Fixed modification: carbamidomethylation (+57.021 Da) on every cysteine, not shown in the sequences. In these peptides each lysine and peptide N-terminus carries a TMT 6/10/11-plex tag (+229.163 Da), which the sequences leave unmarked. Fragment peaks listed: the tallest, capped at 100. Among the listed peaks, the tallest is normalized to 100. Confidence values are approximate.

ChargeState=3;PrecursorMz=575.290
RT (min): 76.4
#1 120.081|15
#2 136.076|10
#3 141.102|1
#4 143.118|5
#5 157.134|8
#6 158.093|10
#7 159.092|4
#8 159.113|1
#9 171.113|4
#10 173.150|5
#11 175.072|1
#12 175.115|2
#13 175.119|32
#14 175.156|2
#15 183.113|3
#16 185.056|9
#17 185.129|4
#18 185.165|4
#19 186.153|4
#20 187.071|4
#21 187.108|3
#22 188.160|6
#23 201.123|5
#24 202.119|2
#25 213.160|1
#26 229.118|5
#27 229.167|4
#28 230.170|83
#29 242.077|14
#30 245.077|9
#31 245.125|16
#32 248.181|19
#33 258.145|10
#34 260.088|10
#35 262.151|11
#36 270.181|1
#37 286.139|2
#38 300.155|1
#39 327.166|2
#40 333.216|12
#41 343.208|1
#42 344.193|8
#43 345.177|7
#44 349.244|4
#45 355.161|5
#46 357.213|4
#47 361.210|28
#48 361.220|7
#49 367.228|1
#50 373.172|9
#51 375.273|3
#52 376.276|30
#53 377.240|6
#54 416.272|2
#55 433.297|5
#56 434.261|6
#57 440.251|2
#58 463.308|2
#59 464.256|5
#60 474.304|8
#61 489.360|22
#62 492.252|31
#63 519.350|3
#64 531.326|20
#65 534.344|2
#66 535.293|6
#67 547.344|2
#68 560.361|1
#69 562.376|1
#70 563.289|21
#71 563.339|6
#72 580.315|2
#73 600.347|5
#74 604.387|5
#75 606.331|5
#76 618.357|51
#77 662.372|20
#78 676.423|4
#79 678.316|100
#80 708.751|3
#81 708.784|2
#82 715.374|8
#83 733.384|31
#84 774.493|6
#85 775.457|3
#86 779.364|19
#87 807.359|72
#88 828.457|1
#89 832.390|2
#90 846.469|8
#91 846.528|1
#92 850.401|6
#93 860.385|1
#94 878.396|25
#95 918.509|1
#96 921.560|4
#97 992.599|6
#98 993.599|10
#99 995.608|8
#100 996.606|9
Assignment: MMADEALDSGLVSR
Assignment confidence: confident
Modifications: only the fixed ones
Chemical formula: C68[13C]4H123N18[15N]O25S2
Calculated monoisotopic mass: 1722.8483 Da
Explained intensity: 72%
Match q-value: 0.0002
Source protein: Delta(3,5)-Delta(2,4)-dienoyl-CoA isomerase, mitochondrial (Ech1, O35459)
Taxon: Mus musculus
Ion assignments:
175.119: y(1)
262.151: y(2)
361.220: y(3)
474.304: y(4)
531.326: y(5)
618.357: y(6)
733.384: y(7)
846.469: y(8)
361.210: b(1)
492.252: b(2)
563.289: b(3)
678.316: b(4)
807.359: b(5)
878.396: b(6)
158.093: y(1)-NH3
245.125: y(2)-NH3
343.208: y(3)-H2O
344.193: y(3)-NH3
600.347: y(6)-H2O
715.374: y(7)-H2O
828.457: y(8)-H2O
860.385: b(6)-H2O
333.216: a(1)
464.256: a(2)
535.293: a(3)
779.364: a(5)
850.401: a(6)
143.118: internal GL-CO
157.134: internal AL-CO
159.113: internal VS-CO
171.113: internal GL
185.129: internal AL
185.165: internal LV-CO
187.071: internal AD
187.108: internal VS
201.123: internal LD-CO
213.160: internal LV
229.118: internal LD
242.077: internal DSG-H2O
245.077: internal DE
258.145: internal SGL
260.088: internal DSG
270.181: internal GLV
300.155: internal ALD
357.213: internal SGLV
373.172: internal LDSG
230.170: intact tag

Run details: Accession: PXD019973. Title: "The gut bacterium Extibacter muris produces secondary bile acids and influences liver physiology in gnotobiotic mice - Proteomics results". Organism of origin: Mus musculus. Sample details: material: liver. For digestion, trypsin was used. For these measurements the instrument was Q Exactive HF.